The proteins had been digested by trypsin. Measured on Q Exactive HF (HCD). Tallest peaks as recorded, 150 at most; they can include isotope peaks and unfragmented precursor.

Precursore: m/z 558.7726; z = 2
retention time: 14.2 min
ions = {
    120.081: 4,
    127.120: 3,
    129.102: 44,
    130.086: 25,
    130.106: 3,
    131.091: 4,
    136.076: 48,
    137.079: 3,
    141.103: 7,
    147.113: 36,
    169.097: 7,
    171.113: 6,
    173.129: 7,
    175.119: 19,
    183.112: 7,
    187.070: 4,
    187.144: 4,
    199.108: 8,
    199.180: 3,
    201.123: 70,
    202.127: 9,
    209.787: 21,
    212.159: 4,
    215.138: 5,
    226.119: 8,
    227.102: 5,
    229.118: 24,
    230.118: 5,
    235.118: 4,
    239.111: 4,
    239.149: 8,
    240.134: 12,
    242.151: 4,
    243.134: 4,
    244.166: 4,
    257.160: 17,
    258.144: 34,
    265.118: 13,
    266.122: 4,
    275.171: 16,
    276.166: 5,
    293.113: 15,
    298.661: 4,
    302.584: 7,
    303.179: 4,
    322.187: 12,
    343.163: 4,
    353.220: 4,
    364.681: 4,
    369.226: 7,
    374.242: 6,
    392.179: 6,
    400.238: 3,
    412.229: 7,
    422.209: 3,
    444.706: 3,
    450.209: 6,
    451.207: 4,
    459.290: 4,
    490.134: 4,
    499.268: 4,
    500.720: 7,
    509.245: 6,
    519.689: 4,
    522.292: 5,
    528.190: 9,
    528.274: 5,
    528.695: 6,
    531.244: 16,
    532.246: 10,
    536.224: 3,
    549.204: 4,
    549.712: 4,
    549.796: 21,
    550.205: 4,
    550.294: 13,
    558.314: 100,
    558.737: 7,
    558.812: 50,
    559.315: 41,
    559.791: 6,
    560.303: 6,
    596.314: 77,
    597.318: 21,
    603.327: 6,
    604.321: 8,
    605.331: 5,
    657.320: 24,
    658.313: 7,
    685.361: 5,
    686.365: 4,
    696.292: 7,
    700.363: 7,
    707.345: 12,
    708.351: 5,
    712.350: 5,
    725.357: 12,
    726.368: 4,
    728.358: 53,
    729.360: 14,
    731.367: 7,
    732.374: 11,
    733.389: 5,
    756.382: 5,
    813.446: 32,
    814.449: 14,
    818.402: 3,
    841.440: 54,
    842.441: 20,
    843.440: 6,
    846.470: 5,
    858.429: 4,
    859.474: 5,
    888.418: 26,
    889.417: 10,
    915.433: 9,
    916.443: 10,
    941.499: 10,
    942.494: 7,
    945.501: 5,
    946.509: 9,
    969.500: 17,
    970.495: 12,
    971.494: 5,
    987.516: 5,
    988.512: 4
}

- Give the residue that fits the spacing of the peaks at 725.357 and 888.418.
  It works out to 163.061, which fits tyrosine (Y) (residue mass 163.063).

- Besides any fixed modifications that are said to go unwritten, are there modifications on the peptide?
  No, there is none to report.

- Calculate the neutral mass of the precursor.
  The value is 1115.531 Da, the product of (m/z − 1.00728) and 2.

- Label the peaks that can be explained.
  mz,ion
147.113,y1
275.171,y3
412.229,y4
596.314,y6
298.661,y6++
725.357,y7
888.418,y8
229.118,b2
392.179,b3
129.102,y1-H2O
130.086,y1-NH3
257.160,y3-H2O
258.144,y3-NH3
707.345,y7-H2O
201.123,a2
266.122,internal-HGA
450.209,internal-PSHGA
136.076,imm. Y
130.106,y1-H2O 13C
131.091,y1-NH3 13C
137.079,imm. Y 13C
202.127,a2 13C
597.318,y6 13C
708.351,y7-H2O 13C
889.417,y8 13C

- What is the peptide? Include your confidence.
  DLYEPSHGAK - confident, 99%

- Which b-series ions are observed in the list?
  b2 and b3.

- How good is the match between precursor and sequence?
  With a calculated m/z of 558.7696, the error comes to +5.3 ppm.

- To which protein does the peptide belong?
  Bifunctional 3'-phosphoadenosine 5'-phosphosulfate synthase 1 (PAPSS1, O43252), residues 535 to 544.

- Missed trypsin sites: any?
  No missed cleavages.